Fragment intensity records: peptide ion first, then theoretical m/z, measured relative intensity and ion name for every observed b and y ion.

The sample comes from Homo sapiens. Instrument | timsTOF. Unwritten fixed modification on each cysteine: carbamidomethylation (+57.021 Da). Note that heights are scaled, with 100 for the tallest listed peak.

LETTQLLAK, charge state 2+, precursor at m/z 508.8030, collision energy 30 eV
331.234 49 y3
344.182 36 b3
444.318 38 y4
445.229 41 b4
572.377 26 y5
573.288 50 b5
673.424 38 y6
686.372 4 b6
774.472 100 y7
903.515 41 y8

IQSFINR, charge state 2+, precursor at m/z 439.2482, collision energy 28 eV
289.162 18 y2
402.246 19 y3
476.250 26 b4
549.314 18 y4
636.346 100 y5
764.405 21 y6

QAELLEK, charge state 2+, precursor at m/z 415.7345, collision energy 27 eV
276.155 91 y2
389.239 80 y3
442.230 100 b4
502.324 80 y4
631.366 85 y5
702.403 97 y6

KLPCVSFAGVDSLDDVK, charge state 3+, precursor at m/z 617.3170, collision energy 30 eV
246.181 45 y2
499.270 25 b4
598.338 57 b5
676.341 18 y13++
676.351 40 y6
685.370 18 b6
745.371 33 b14++
756.356 8 y14++
791.378 38 y7
832.439 38 b7
861.424 66 y16++
890.447 21 y8
947.468 42 y9
960.497 82 b9
1018.505 100 y10
1059.566 28 b10
1165.573 32 y11
1174.593 15 b11
1252.606 48 y12

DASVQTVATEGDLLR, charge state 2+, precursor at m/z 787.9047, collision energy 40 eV
274.103 41 b3
501.230 46 b5
573.336 100 y5
701.346 73 b7
702.378 69 y6
772.384 37 b8
803.426 76 y7
874.463 70 y8
973.531 57 y9
1002.474 37 b10
1074.579 70 y10
1202.638 41 y11
1287.606 43 b13

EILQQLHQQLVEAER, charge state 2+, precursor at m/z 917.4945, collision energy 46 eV
243.134 51 b2
304.162 52 y2
356.218 70 b3
375.199 100 y3
484.277 29 b4
504.241 43 y4
603.310 23 y5
612.335 32 b5
725.419 37 b6
844.452 59 y7
862.478 48 b7
972.511 78 y8
990.537 6 b8
1109.570 47 y9
1118.595 49 b9
1231.679 33 b10
1330.748 38 b11
1350.712 14 y11

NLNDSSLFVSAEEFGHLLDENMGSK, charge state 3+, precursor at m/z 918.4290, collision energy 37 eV
228.134 34 b2
457.204 36 b4
665.292 84 y6
744.352 38 b7
803.364 61 y14++
838.883 80 y15++
882.399 58 y16++
931.933 100 y17++
1005.467 77 y18++
1006.487 55 y9
1062.009 16 y19++
1149.041 58 y21++
1206.555 55 y22++
1263.576 55 y23++

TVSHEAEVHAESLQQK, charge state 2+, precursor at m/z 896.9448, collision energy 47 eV
275.171 37 y2
403.230 5 y3
425.214 28 b4
516.314 33 y4
554.257 72 b5
603.346 43 y5
625.294 39 b6
732.389 46 y6
754.337 20 b7
803.426 100 y7
853.405 8 b8
940.485 15 y8
990.464 62 b9
1039.553 37 y9
1061.501 21 b10
1190.544 54 b11
1239.633 37 y11
1368.675 16 y12

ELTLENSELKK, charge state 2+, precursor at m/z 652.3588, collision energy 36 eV
344.182 63 b3
604.366 100 y5
718.409 47 y6
847.452 41 y7
1061.584 25 y9